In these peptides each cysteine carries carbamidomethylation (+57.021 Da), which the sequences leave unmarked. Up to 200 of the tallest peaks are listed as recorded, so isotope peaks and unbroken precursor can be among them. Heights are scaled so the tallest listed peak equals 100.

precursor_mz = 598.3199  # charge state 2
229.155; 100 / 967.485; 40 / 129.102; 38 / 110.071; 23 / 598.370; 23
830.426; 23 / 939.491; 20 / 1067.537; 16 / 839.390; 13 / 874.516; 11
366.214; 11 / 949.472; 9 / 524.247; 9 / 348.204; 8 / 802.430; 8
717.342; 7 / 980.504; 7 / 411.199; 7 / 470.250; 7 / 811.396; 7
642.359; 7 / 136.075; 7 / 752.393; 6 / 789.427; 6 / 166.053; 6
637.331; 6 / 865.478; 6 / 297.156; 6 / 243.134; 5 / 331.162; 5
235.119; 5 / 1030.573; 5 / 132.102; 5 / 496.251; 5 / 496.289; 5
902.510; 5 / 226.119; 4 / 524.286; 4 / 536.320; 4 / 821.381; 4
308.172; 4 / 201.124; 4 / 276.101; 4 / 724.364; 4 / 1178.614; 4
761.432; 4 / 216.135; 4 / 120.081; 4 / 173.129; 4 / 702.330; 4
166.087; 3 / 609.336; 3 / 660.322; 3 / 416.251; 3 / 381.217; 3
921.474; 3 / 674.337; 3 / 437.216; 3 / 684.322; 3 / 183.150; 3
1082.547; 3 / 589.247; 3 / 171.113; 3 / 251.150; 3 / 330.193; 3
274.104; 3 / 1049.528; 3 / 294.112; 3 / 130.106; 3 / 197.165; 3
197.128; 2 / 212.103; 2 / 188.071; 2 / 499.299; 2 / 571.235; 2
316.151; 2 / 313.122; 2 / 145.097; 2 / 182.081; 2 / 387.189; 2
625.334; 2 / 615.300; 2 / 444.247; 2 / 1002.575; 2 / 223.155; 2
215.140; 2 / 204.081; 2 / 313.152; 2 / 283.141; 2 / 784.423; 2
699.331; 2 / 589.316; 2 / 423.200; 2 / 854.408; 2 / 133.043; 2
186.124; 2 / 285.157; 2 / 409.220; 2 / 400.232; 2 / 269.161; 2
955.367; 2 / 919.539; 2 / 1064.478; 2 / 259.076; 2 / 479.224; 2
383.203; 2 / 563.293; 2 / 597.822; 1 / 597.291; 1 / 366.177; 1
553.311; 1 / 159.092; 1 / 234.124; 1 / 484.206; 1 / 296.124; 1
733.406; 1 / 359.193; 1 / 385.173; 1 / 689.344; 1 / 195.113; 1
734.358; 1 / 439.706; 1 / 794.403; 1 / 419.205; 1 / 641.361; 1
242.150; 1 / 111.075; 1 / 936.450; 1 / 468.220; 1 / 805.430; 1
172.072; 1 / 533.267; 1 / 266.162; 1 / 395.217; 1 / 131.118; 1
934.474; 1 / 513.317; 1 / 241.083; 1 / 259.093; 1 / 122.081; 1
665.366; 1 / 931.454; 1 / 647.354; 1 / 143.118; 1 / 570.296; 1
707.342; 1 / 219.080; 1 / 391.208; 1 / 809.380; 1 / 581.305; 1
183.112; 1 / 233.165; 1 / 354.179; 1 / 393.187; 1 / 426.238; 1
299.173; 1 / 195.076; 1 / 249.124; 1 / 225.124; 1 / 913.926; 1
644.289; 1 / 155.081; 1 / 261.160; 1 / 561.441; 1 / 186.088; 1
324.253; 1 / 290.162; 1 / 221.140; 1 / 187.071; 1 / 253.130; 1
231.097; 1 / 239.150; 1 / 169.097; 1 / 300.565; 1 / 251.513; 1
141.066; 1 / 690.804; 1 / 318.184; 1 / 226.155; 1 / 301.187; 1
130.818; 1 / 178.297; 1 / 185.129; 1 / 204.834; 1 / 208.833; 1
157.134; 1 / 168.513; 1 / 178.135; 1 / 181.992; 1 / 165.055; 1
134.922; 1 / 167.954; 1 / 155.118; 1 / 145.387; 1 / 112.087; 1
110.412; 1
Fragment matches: 132.10 [y(1)], 229.16 [y(2)], 366.21 [y(3)], 536.32 [y(5)], 665.37 [y(6)], 752.39 [y(7)], 865.48 [y(8)], 980.50 [y(9)], 1067.54 [y(10)], 216.14 [b(2)], 331.16 [b(3)], 444.25 [b(4)], 660.32 [b(6)], 717.34 [b(7)], 830.43 [b(8)], 967.49 [b(9)], 348.20 [y(3)-H2O], 647.35 [y(6)-H2O], 1049.53 [y(10)-H2O], 313.15 [b(3)-H2O], 426.24 [b(4)-H2O], 699.33 [b(7)-H2O], 949.47 [b(9)-H2O], 416.25 [a(4)], 689.34 [a(7)], 802.43 [a(8)], 939.49 [a(9)], 589.32 [precursor-H2O^2], 143.12 [int GL-CO], 171.11 [int GL], 173.13 [int LS-CO], 183.11 [int LS-H2O], 187.07 [int EG], 201.12 [int LS], 223.16 [int LH-CO], 235.12 [int HP], 251.15 [int LH], 274.10 [int SEG], 308.17 [int GLH], 316.15 [int SDL], 387.19 [int LSEG], 437.22 [int EGLH], 110.07 [Imm-H], 111.08 [Imm-H iso1]
Top hit: KSDLSEGLHPL (confidence 0.99)
Modified residues: none
Elemental formula: C52H86N14O18
Monoisotopic mass: 1194.6245 Da
Error: +0.7 ppm
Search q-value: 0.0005
Species: Caenorhabditis elegans
Stretches of unproven order: none

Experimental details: Organism: Caenorhabditis elegans. The sample: strain: syp-4::ha(ie29); gfp::cosa-1(meIs8); genotype: HA-tagged SYP-4, GFP-tagged COSA-1; material: meiotic nuclei from germline; time: young adult (48 hours after L1); medium: peptone-enriched nematode growth medium with E. coli OP50; treatment: bait: anti-HA antibody (SYP-4::HA); extract: anti-HA immunoprecipitation, in-gel digestion. Enzymatic digestion was performed using chymotrypsin.